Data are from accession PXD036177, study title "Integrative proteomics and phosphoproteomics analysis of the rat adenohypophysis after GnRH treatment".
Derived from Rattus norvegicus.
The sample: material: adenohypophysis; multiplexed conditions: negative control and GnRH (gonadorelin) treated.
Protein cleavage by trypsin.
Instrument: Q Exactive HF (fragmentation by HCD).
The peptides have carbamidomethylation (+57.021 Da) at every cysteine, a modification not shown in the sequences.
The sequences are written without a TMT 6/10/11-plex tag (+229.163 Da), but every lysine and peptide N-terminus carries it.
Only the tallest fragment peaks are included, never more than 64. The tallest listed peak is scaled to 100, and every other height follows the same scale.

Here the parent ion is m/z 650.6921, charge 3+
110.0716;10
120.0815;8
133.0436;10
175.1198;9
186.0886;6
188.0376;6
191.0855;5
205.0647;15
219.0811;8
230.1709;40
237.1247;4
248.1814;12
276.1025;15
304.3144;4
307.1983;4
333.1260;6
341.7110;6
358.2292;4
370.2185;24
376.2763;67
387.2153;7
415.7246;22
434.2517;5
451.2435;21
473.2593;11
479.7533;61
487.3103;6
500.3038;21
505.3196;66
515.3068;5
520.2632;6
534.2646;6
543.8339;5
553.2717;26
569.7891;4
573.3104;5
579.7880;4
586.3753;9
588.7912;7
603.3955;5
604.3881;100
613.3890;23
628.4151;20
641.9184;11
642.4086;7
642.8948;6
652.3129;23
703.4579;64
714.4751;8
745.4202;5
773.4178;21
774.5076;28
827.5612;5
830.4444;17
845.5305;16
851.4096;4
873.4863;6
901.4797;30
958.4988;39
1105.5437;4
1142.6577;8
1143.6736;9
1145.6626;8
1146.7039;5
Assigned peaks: 376.2763: y1+ +K | 505.3196: y2+ +E | 604.3881: y3+ +V | 703.4579: y4+ +V | 845.5305: y6+ +AA | 500.3038: b3+ +AAQ | 613.3890: b4+ +L | 773.4178: b5+ +C | 830.4444: b6+ +G | 901.4797: b7+ +A | 958.4988: b8+ +G | 1105.5437: b9+ +M[Oxidation] | 487.3103: y2-H2O+ | 586.3753: y3-H2O+ | 745.4202: a5+ | 873.4863: a7+ | 186.0886: internal GAG | 191.0855: internal M[Oxidation]A-CO | 205.0647: internal GM[Oxidation] | 219.0811: internal M[Oxidation]A | 276.1025: internal AGM[Oxidation] | 333.1260: internal GAGM[Oxidation] | 133.0436: immonium C(cam) | 230.1709: cleaved tag
Proposed peptide: AAQLCGAGM[Oxidation]AAVVEK [confident]
Molecular formula: C77[13C]8H146N20[15N]2O25S2 | Share of listed intensity explained: 58% | Bonds covered: 11 of 14 | Measured neutral mass: 1949.054 Da | Order taken from the database: A1-Q3